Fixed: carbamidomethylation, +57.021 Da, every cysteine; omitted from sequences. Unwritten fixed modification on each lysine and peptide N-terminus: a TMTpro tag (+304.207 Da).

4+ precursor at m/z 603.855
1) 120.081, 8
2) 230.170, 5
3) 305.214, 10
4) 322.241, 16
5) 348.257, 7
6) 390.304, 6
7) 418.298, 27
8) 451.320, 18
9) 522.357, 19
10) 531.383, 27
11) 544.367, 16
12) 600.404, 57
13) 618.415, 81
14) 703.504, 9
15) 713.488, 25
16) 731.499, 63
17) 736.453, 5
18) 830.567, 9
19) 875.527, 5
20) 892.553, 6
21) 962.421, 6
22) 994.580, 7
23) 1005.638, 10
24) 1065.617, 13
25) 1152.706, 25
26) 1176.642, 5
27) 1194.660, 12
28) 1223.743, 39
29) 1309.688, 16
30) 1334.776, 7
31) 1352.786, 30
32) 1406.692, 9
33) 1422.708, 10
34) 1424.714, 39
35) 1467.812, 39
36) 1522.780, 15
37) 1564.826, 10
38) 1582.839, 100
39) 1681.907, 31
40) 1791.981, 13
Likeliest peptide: LLSLVDDEAFIRDVAK (prob. 0.99)
Modified residues: only the fixed ones
Chemical formula: C97[13C]14H184N22[15N]4O32
Theoretical neutral mass: 2411.3921 Da
Explained intensity: 79%
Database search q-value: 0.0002
From protein: Glycogen phosphorylase, brain form (Pygb, P53534)
Organism: Rattus norvegicus
Measured neutral mass: 2411.391 Da
Order not fixed by the main ion series: none
Fragment ions:
ion	m/z
y(1)	451.320
y(2)	522.357
y(4)	736.453
y(5)	892.553
y(6)	1005.638
y(7)	1152.706
y(8)	1223.743
y(9)	1352.786
y(10)	1467.812
y(11)	1582.839
y(12)	1681.907
b(1)	418.298
b(2)	531.383
b(3)	618.415
b(4)	731.499
b(5)	830.567
b(13)	1791.981
y(5)-NH3	875.527
y(9)-H2O	1334.776
y(11)-H2O	1564.826
b(3)-H2O	600.404
b(4)-H2O	713.488
a(1)	390.304
a(4)	703.504
imm(F)	120.081
tag ion	305.214

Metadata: The sample material stems from Rattus norvegicus. Experimental condition: material: hippocampus; time: aged (70 weeks old at start); tmt mix: ethanol gavage and water gavage rats; fraction: 9. The proteins had been digested by trypsin. The peptides were measured on Q Exactive HF.